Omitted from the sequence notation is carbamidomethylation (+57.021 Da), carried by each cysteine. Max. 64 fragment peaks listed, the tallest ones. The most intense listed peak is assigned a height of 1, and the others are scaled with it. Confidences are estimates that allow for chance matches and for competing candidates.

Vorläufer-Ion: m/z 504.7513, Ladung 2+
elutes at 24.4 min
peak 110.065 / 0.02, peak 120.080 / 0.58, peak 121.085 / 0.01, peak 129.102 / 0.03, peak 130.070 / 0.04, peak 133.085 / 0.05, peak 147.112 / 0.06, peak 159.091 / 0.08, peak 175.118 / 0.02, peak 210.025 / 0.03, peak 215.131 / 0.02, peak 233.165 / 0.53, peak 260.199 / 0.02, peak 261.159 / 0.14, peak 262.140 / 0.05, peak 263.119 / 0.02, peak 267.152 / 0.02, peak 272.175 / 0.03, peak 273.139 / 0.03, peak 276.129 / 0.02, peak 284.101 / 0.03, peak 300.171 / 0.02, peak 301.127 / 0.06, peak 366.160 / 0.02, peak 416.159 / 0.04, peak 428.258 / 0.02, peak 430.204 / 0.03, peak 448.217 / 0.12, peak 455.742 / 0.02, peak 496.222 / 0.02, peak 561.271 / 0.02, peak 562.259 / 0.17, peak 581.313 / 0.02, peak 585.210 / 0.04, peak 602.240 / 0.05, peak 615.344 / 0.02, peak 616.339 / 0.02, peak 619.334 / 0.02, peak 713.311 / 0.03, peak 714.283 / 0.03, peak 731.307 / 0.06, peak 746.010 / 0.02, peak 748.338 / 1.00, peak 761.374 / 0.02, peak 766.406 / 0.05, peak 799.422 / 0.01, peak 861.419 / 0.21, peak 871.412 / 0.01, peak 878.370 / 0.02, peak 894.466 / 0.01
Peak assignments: 120.080 [imm. F], 121.085 [imm. F M+1], 129.102 [y1-H2O], 147.112 [y1], 159.091 [imm. W], 233.165 [a2], 261.159 [b2], 262.140 [y2], 272.175 [LW-CO internal], 300.171 [LW internal], 301.127 [WN internal], 366.160 [y5-NH3++], 430.204 [y3-H2O], 448.217 [y3], 562.259 [y4], 731.307 [y5-NH3], 748.338 [y5], 861.419 [y6]
Peptide candidates:
- FLWNWDK [0.65]
- FIWNWDK [0.35]
These differ only by I and L, which have the same mass.
Precursor neutral mass: 1007.488 Da

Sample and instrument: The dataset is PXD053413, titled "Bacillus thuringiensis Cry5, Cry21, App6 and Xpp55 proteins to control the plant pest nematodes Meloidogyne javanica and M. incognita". The material is from Bacillus thuringiensis. The proteins had been digested by trypsin. Spectra from TripleTOF 6600.